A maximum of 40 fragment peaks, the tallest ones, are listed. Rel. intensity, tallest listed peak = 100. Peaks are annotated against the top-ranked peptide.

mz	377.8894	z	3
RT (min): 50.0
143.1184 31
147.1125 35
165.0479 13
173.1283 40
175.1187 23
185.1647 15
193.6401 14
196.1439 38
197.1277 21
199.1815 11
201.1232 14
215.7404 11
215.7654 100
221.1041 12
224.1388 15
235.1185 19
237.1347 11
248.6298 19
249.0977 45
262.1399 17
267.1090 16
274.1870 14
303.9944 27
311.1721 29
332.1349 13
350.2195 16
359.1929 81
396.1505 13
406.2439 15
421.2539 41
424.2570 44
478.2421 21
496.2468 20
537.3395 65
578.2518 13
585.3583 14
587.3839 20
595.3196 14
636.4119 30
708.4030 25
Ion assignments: y1 (147.1125); b2-H2O (224.1388); internal HP (235.1185); internal VH (237.1347); y4^2+ (248.6298); y2 (262.1399); b3 (311.1721); internal LVH (350.2195); y3 (359.1929); b4-H2O (406.2439); b4 (424.2570); y4-H2O (478.2421); y4 (496.2468); b5 (537.3395); y5 (595.3196); b6 (636.4119); y6 (708.4030)
Suggested sequence: QLS(-18.01)ILVHPDK (0.85)
Mods: dehydration on S3
Molecular formula: C52H86N14O14
Precursor mass error: +1.4 ppm
Intensity explained: 46%
Cleavages seen: 7 of 9
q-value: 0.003
Stretches of unproven order: Q1-S3

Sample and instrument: Organism of origin: Bos taurus. Sample details: material: testes parenchyma. Peptides were generated by digestion with trypsin. Instrument and fragmentation method: Q Exactive, HCD.